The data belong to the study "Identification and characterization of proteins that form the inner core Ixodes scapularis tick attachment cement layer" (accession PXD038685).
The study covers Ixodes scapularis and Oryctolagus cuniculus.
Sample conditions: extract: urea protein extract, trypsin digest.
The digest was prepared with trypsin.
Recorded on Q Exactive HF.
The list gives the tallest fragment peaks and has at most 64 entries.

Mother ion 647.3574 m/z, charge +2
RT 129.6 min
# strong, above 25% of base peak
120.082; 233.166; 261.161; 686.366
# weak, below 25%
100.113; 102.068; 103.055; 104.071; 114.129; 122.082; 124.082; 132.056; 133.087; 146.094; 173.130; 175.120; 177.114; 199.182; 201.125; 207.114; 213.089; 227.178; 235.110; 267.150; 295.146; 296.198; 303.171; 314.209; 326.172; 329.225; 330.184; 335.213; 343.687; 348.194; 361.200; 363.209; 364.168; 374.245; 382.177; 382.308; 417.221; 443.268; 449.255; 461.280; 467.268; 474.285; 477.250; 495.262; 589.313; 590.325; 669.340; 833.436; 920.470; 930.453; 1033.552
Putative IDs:
* FLLSFPDIWR, very strong, 99%
Mods: none
Theoretical neutral mass: 1292.6917 Da
Explained intensity: 84%
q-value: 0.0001
From protein: Putative toll-like receptor 9 (A0A4D5RNU1)
Residues: 274-283
Protein's organism: Ixodes scapularis
Neutral mass: 1292.700 Da
Residues whose order the peaks leave open: F1-L2
Peaks accounted for:
m/z 120.08: F immonium
m/z 173.13: int LS-CO
m/z 175.12: y1
m/z 199.18: int LL-CO
m/z 201.13: int LS
m/z 207.11: int SF-CO
m/z 213.09: int PD
m/z 227.18: int LL
m/z 233.17: a2
m/z 235.11: int SF
m/z 261.16: b2
m/z 296.20: int LLS-H2O
m/z 314.21: int LLS
m/z 326.17: int PDI
m/z 330.18: int LSF-H2O
m/z 343.69: y5^2
m/z 348.19: int LSF
m/z 361.20: y2
m/z 374.25: b3
m/z 417.22: y6^2
m/z 443.27: b4-H2O
m/z 461.28: b4
m/z 474.29: y3
m/z 589.31: y4
m/z 669.34: y5-NH3
m/z 686.37: y5
m/z 833.44: y6
m/z 920.47: y7
m/z 1033.55: y8